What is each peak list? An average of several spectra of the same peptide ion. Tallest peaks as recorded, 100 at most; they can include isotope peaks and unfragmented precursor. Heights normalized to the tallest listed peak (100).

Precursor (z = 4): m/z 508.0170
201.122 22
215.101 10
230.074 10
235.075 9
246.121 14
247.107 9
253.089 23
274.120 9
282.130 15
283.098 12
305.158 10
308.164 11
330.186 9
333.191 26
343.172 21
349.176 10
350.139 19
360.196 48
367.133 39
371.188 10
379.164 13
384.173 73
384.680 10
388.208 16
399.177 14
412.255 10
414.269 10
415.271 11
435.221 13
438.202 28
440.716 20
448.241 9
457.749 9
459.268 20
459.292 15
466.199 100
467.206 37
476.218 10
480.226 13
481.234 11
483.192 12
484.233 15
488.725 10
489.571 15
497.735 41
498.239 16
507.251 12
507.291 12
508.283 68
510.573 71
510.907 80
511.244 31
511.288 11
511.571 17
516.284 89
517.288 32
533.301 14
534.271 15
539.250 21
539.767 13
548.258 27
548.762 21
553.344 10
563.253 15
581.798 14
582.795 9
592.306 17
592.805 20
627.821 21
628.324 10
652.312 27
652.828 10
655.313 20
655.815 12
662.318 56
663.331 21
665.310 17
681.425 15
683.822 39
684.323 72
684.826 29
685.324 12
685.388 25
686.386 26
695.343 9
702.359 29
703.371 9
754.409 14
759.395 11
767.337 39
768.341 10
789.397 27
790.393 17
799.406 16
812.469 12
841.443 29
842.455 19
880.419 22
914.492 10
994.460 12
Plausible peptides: {"DHNVPVIADGGISNSGHIVK": "very strong, 99%"}
Monoisotopic mass: 2028.0389 Da | Bond coverage: 11 of 19 | Residues whose order the peaks leave open: D1-H2, D9-I12, G16-K20
Fragment assignments: 466.199 b(4), 662.318 b(6), 367.133 b(3), 467.206 b(4) 13C, 841.443 y(8), 438.202 a(4), 253.089 b(2), 627.821 y(13)^2+, 663.331 b(6) 13C, 592.805 y(12)^2+ 13C, 842.455 y(8) 13C, 592.306 y(12)^2+, 388.208 b(7)^2+, 563.253 b(5), 282.130 b(5)^2+, 754.409 y(7), 553.344 y(5), 628.324 y(13)^2+ 13C, 235.075 b(2)-H2O, 695.343 b(14)^2+

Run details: organism=Zea mays. Fragmentation technique: CID.